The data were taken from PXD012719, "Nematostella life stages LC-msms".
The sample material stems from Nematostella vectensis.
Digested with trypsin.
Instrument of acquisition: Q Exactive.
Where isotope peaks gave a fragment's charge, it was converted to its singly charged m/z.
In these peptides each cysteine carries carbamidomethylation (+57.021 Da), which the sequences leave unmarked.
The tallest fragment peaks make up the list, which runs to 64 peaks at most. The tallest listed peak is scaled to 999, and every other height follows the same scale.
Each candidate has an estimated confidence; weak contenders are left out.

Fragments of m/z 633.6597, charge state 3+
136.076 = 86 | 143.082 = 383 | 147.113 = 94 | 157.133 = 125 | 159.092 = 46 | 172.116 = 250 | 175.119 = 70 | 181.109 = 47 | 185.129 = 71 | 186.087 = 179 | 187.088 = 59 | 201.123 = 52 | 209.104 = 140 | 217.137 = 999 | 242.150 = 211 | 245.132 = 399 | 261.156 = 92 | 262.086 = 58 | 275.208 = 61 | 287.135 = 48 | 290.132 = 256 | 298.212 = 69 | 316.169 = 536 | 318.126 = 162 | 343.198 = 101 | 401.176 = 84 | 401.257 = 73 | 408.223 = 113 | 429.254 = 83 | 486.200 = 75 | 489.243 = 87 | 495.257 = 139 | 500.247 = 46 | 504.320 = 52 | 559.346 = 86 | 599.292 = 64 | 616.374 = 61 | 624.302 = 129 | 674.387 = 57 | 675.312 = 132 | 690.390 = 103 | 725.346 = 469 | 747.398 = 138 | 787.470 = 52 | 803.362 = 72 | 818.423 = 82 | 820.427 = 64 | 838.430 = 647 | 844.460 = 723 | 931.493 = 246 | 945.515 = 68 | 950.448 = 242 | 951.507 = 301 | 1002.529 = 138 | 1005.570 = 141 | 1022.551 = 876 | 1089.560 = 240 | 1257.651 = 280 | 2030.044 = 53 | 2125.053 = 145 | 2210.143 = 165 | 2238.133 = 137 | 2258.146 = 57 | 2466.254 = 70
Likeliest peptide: (carb)-VVTGQNPASASPMGEAIVK
Certainty: 0.90
Runners-up: none found
Formula: C80H135N23O28S
Calculated mass: 1897.9568 Da
Mass error: +0.3 ppm
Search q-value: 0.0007
Assignments: y1 = 147.11, y5 = 559.35, y8 = 844.46, y9 = 931.49, y10 = 1002.53, y11 = 1089.56, y13 = 1257.65, b1 = 143.08, b2 = 242.15, b3 = 343.20, int(TGQ) = 287.14, int(TGQN) = 401.18, int(PMGEA) = 486.20